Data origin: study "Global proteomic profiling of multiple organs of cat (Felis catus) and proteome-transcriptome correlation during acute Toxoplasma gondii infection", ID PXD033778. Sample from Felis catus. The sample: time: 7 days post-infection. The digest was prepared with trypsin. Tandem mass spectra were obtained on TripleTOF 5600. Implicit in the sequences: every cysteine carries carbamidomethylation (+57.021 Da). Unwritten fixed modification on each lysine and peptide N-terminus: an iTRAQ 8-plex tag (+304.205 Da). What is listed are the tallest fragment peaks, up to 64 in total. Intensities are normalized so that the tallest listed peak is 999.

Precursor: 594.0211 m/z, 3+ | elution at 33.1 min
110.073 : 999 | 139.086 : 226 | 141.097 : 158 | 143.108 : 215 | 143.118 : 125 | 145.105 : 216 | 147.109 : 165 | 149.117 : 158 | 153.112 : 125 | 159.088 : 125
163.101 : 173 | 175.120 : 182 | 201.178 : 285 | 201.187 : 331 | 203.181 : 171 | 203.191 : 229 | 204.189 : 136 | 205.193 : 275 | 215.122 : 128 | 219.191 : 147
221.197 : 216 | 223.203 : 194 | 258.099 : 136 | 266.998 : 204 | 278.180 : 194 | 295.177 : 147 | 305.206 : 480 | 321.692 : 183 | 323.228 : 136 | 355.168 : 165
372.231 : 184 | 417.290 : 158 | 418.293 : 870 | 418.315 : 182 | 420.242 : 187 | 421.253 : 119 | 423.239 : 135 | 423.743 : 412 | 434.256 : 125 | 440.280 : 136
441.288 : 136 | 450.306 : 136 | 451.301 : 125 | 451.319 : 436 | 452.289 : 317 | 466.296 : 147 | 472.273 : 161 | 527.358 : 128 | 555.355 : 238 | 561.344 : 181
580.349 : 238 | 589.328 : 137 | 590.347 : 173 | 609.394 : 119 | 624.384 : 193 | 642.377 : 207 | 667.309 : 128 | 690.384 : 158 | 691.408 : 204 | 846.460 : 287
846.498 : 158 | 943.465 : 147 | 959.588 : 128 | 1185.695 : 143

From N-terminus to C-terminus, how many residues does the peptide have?
The peptide has 10 residues.

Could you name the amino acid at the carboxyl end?
Residue: lysine (K).

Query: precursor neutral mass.
1779.041 Da, which is the difference m/z − 1.00728 multiplied by 3.

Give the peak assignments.
451.319 (y1 +K), 580.349 (y2 +E), 418.293 (b1 +I), 555.355 (b2 +H), 278.180 (b2++), 642.377 (b3 +S), 321.692 (b3++), 846.460 (b5 +FG), 423.743 (b5++), 624.384 (b3-H2O), 527.358 (a2), 110.073 (imm(H))

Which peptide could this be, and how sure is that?
1. IHSFGLIQEK (confidence 0.95)

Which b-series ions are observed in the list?
b1, b2, b3 and b5.

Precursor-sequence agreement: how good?
Using the theoretical m/z of 594.0241, one obtains an error of -5.0 ppm.

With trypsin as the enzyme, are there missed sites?
No, none.

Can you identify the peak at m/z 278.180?
The signal at m/z 278.180 corresponds to b2++, namely the first 2 residues (IH), charge 2+.